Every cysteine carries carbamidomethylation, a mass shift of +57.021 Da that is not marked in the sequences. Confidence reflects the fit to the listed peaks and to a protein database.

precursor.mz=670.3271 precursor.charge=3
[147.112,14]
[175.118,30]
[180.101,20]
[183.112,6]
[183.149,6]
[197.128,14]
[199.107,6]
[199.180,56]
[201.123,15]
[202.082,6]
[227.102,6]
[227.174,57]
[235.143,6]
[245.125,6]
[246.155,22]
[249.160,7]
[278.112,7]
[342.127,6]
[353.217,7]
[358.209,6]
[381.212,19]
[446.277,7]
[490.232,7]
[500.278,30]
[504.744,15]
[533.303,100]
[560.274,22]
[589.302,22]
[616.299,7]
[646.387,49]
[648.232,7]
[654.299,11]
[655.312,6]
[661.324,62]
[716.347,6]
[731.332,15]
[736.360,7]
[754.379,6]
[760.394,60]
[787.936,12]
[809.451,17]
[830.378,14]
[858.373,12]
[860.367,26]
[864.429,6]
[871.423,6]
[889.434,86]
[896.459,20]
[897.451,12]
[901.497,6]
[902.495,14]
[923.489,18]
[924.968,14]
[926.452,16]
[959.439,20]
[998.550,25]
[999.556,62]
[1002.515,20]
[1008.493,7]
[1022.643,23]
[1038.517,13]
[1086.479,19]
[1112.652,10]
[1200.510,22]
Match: CGGCGRPILDNYISALSR (0.99)
Mods: only the fixed ones | Explained intensity: 29% | Bonds covered: 11 of 17 | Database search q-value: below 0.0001 | Protein match: PXN (MEDL_15330, A0A8S3R120) | Location: 307-324 | Measured neutral mass: 2007.959 Da | Order not shown by the fragments: G3-C4, G5-R6, P7-I8, S14-S17
Explained peaks: y5 (533.303); y6 (646.387); y1 (175.118); b11 (1200.510); y16++ (896.459); b10 (1086.479); y8 (923.489); y7 (809.451); y17++ (924.968); a8 (830.378); y9 (1038.517); b8 (858.373); y14++ (787.936); b6 (648.232); y2-NH3 (245.125); y3-NH3 (358.209)

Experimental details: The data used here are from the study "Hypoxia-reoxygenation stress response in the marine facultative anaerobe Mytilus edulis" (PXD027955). The sample was sourced from Mytilus edulis. Conditions of this sample: material: digestive gland mitochondria; extract: phosphoprotein enrichment; treatment: hypoxia-reoxygenation (10 min anoxia, 15 min reoxygenation). Proteins were digested with trypsin. MS instrument: Q Exactive.